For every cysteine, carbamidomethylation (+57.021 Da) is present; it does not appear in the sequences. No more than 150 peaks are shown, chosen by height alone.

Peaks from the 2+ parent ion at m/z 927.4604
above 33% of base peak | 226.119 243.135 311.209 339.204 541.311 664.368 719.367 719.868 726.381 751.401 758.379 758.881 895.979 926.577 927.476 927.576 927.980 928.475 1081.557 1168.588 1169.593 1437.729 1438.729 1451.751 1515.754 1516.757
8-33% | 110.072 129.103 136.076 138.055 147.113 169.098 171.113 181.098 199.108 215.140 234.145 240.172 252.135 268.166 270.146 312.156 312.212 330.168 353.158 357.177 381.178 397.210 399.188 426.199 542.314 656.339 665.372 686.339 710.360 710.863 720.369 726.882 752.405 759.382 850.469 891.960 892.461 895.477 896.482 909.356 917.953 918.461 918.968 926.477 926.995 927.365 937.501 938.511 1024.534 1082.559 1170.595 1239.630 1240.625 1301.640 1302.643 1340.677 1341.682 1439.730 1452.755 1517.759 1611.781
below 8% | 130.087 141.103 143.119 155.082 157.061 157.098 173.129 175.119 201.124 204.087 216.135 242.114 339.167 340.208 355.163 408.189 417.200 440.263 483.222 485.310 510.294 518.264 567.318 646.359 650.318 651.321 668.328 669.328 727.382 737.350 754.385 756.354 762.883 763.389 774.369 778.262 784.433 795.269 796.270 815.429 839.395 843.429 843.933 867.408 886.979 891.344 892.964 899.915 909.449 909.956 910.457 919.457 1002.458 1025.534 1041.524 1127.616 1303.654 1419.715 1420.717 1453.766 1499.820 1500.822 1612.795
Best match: LESSPTASGSSVSPGLYSK (confidence 99%)
Modifications: none | Monoisotopic mass: 1852.9054 Da | Error: +0.4 ppm | Matched intensity: 45% | Bonds covered: 17 of 18 | Protein: Fermitin family homolog 1 (FERMT1, Q9BQL6) | Location: 167-185 | Measured neutral mass: 1852.906 Da
Ion assignments: 129.10 [y1-H2O] | 130.09 [y1-NH3] | 136.08 [Imm-Y] | 143.12 [int GL-CO] | 147.11 [y1] | 155.08 [int PG] | 171.11 [int GL] | 181.10 [int PT-H2O] | 199.11 [int PT] | 215.14 [a2] | 216.14 [y2-H2O] | 234.15 [y2] | 242.11 [int SPG] | 243.14 [b2] | 252.14 [int PTA-H2O] | 268.17 [int PGL] | 270.15 [int PTA] | 312.16 [b3-H2O] | 330.17 [b3] | 357.18 [int SPTA] | 397.21 [y3] | 399.19 [b4-H2O] | 417.20 [b4] | 510.29 [y4] | 518.26 [int PGLYS] | 567.32 [y5] | 646.36 [y6-H2O] | 664.37 [y6] | 665.37 [y6 M+1] | 668.33 [b7-H2O] | 686.34 [b7] | 710.36 [y15-H2O²⁺] | 710.86 [y15-H2O²⁺ M+1] | 719.37 [y15²⁺] | 719.87 [y15²⁺ M+1] | 720.37 [y15²⁺ M+2] | 751.40 [y7] | 752.41 [y7 M+1] | 762.88 [y16²⁺] | 763.39 [y16²⁺ M+1] | 850.47 [y8] | 918.46 [prec-H2O²⁺] | 918.97 [prec-H2O²⁺ M+1] | 937.50 [y9] | 938.51 [y9 M+1] | 1024.53 [y10] | 1025.53 [y10 M+1] | 1081.56 [y11] | 1082.56 [y11 M+1] | 1168.59 [y12] | 1169.59 [y12 M+1] | 1170.60 [y12 M+2] | 1239.63 [y13] | 1240.63 [y13 M+1] | 1340.68 [y14] | 1341.68 [y14 M+1] | 1419.72 [y15-H2O] | 1420.72 [y15-H2O M+1] | 1437.73 [y15] | 1438.73 [y15 M+1] | 1439.73 [y15 M+2] | 1611.78 [y17] | 1612.80 [y17 M+1]

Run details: Material from Homo sapiens was analysed. Recorded for this sample: material: bladder tissue; method: LC-MS/MS, Q Exactive HF. For these spectra the fragmentation method was HCD.